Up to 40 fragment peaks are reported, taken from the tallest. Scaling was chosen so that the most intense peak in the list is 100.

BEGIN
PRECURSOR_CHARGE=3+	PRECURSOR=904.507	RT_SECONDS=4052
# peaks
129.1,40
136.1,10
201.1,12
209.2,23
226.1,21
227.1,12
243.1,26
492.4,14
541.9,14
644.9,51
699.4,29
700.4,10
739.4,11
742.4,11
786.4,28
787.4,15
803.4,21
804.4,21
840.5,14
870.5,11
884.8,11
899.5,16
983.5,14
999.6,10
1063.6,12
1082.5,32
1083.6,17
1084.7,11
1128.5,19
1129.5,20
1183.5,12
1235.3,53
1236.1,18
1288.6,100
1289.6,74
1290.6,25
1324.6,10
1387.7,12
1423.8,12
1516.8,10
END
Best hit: NKPATLSTGLVIQ(deam)VPEYLSPGEKIR (prob. 85%) / something unlisted (prob. 15%)
Molecular formula: C122H203N31O38 | Calculated mass: 2710.4905 Da | Bonds covered: 10 of 24
Ions assigned: y(11) at 1288.6 | y(11) M+1 at 1289.6 | y(23)(2+) at 1235.3 | y(11)(2+) at 644.9 | b(11) at 1082.5 | y(6) at 699.4 | y(7) at 786.4 | b(2) at 243.1 | b(2)-NH3 at 226.1 | b(11) M+1 at 1083.6 | y(8) at 899.5 | y(7) M+1 at 787.4 | b(11)(2+) at 541.9 | b(10) at 983.5 | b(10)(2+) at 492.4 | y(12) at 1387.7 | b(14) at 1423.8 | b(9) at 870.5 | y(13) at 1516.8 | Imm-Y at 136.1 | y(6) M+1 at 700.4 | b(13) at 1324.6

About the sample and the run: Enzyme used for proteolysis: trypsin. Instrument: Orbitrap Fusion; fragmentation: HCD. Fragment tolerance: 0.5 m/z.